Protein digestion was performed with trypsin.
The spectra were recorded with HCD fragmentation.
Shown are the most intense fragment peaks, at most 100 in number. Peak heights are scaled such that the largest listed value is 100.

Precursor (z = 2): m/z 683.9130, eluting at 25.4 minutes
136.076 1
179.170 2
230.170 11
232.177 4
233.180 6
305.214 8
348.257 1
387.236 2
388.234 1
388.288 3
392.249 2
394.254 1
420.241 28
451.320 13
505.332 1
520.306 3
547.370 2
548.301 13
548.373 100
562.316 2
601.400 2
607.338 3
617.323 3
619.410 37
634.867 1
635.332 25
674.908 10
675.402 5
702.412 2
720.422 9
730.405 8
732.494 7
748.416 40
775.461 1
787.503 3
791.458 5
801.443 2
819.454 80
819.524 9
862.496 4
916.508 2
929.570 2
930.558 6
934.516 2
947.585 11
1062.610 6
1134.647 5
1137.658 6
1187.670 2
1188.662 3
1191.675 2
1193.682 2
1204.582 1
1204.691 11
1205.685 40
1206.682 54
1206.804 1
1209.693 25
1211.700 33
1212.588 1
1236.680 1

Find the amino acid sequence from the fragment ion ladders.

Converting the precursor at m/z 683.9130 (2+) to neutral mass gives 1365.811 Da.

y series, read from the C-terminus, beginning at water plus a proton (19.018):
y1 451.320: +432.302 = K(+304.21)
y2 548.373: +97.053 = P
y3 619.410: +71.037 = A
y4 732.494: +113.084 = L/I
y5 819.524: +87.030 = S
y6 947.585: +128.061 = Q
Last y ion to MH+: 419.23 = D with the terminal +304.21

The b-ion series, read from the N-terminus, with a start of 1.007 (one proton):
b1 420.241: +419.234 = D with the terminal +304.21
b2 548.301: +128.060 = Q
b3 635.332: +87.031 = S
b4 748.416: +113.084 = L/I
b5 819.454: +71.038 = A
b6 916.508: +97.054 = P
Step from the final b ion to the whole peptide (MH+ - H2O): 432.30 = K(+304.21)

(+304.21)-DQSIAPK(+304.21), calculated mass 1365.811 Da, is the peptide that was matched. Telling L from I takes more than these masses.

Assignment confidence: 0.99
Peak labels: y2 = 548.37; b5 = 819.45; b4 = 748.42; y3 = 619.41; b1 = 420.24; b3 = 635.33; y1 = 451.32; b2 = 548.30; y6 = 947.59; prec-H2O^2+ = 674.91; a4 = 720.42; y5 = 819.52; intact tag = 305.21; b4-H2O = 730.41; y4 = 732.49; y6-NH3 = 930.56; a5 = 791.46; prec-NH3^2+ = 675.40; a2 = 520.31; a3 = 607.34; b3-H2O = 617.32; b5-H2O = 801.44; y3-H2O = 601.40; a1 = 392.25; y6-H2O = 929.57; b6 = 916.51